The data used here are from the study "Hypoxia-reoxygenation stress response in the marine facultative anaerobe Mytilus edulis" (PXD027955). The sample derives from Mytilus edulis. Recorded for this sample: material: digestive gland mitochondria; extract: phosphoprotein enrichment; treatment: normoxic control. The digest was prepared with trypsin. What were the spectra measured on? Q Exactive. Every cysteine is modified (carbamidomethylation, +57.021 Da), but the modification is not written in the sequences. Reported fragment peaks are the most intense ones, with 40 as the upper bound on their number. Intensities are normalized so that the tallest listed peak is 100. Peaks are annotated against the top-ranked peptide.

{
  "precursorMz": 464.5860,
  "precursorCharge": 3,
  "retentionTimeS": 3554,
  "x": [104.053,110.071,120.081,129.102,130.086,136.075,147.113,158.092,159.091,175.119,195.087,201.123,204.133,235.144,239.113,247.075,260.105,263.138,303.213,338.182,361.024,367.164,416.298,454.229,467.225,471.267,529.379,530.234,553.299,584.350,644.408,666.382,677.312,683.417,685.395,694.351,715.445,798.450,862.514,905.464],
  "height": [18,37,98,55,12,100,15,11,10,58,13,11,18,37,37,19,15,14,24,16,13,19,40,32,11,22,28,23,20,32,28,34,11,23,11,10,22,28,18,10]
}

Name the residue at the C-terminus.
Arginine, written R.

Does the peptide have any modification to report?
Yes. Modification entry: cyclisation to pyroglutamate on the N-terminus.

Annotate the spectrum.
{"175.119": "y1", "303.213": "y2", "416.298": "y3", "529.379": "y4", "644.408": "y5", "715.445": "y6", "677.312": "b6", "158.092": "y1-NH3", "136.075": "immonium Y"}

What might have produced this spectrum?
  (-17.03)-QTYTSIADILKR, probability 0.90

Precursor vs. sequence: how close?
Calculated m/z 464.5892 implies an error of -6.8 ppm.